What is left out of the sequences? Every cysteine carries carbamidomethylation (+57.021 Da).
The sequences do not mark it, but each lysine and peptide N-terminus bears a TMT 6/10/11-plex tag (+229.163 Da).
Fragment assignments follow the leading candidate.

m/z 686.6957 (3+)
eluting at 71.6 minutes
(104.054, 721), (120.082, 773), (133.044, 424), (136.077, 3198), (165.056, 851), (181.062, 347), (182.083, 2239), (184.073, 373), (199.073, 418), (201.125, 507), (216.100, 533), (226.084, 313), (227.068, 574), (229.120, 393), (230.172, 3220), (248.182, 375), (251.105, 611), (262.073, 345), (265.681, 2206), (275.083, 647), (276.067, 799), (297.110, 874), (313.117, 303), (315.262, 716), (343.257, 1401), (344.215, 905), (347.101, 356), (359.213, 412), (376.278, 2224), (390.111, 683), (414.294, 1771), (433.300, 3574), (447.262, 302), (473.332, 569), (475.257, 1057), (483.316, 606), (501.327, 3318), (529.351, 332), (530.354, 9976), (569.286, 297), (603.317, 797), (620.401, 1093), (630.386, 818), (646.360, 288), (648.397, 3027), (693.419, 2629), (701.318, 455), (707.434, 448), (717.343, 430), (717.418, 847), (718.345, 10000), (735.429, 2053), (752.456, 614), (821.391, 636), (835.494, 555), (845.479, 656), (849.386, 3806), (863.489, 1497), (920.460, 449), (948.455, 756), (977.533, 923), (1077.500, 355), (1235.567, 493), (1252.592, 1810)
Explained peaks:
| m/z | ion |
|---|---|
| 530.354 | y3 |
| 433.300 | y2 |
| 501.327 | b3 |
| 230.172 | cleaved tag |
| 136.077 | imm(Y) |
| 648.397 | b4 |
| 693.419 | y4 |
| 376.278 | y1 |
| 265.681 | y3²⁺ |
| 735.429 | b5 |
| 1252.592 | b9 |
| 414.294 | b2 |
| 863.489 | b6 |
| 343.257 | b1 |
| 620.401 | a4 |
| 977.533 | b7 |
| 717.418 | b5-H2O |
| 630.386 | b4-H2O |
| 276.067 | internal CD |
| 120.082 | imm(F) |
| 315.262 | a1 |
| 390.111 | internal NCD |
| 845.479 | b6-H2O |
| 275.083 | internal NC |
| 483.316 | b3-H2O |
| 473.332 | a3 |
| 835.494 | a6 |
| 216.100 | internal SQ |
| 201.125 | internal DI-CO |
| 1235.567 | b9-NH3 |
| 707.434 | a5 |
| 133.044 | imm(C(cam)) |
| 229.120 | internal DI |
Proposed peptide: IASFSQNCDIYPGK
Conf.: confident, 99%
Other possibilities: -
Modified residues: only the fixed ones; Formula: C86[13C]8H146N20[15N]2O27S; Precursor error: -0.2 ppm; Explained intensity: 64%; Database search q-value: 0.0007; From protein: Kininogen-1 (KNG1, P01042); Protein's organism: Homo sapiens; Measured neutral mass: 2057.065 Da; Residues whose order the peaks leave open: C8-D9

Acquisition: Species listed for the study: Homo sapiens and Rattus norvegicus. The protease here was trypsin. Spectra were recorded on Orbitrap Fusion Lumos using HCD fragmentation.